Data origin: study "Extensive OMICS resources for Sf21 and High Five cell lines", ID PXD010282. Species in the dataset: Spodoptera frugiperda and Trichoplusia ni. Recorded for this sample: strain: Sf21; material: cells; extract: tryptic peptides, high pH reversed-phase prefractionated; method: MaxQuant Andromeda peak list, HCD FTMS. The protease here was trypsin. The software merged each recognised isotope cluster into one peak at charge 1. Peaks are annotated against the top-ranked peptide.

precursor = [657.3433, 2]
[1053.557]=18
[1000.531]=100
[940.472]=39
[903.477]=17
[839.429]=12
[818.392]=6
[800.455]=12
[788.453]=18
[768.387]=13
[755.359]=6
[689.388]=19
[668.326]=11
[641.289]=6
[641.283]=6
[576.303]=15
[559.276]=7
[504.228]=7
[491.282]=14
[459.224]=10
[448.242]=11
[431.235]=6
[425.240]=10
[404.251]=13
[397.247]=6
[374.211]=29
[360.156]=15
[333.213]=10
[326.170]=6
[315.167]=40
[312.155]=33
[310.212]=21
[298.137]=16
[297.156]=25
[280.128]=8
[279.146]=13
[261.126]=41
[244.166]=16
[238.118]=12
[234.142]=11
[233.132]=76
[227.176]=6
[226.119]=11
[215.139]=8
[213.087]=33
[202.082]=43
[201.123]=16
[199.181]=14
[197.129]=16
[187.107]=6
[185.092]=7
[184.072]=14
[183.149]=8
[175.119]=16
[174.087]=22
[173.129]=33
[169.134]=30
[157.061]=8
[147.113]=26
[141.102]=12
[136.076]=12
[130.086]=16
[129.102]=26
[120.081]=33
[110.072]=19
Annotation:
ion	m/z
y1-H2O	129.102
y1-NH3	130.086
y1	147.113
b2-CH4SO	197.129
a2	233.132
y2	234.142
b2	261.126
b3-CH4SO	310.212
b3	374.211
y4	404.251
y5	491.282
y7	768.387
y8	839.429
y9	940.472
y10	1053.557
Peptide matches:
1) M[Oxidation]LITASW[Trp->Kynurenin]SGLSK - 0.90
Mods: oxidation on M1 and oxidation to kynurenine on W7 | Calculated monoisotopic mass: 1312.6697 Da | Precursor error: +1.8 ppm | Intensity explained: 31% | Bond coverage: 8 of 11 | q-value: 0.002 | Residues the ladder does not order: M1-L2, S6-W7, G9-L10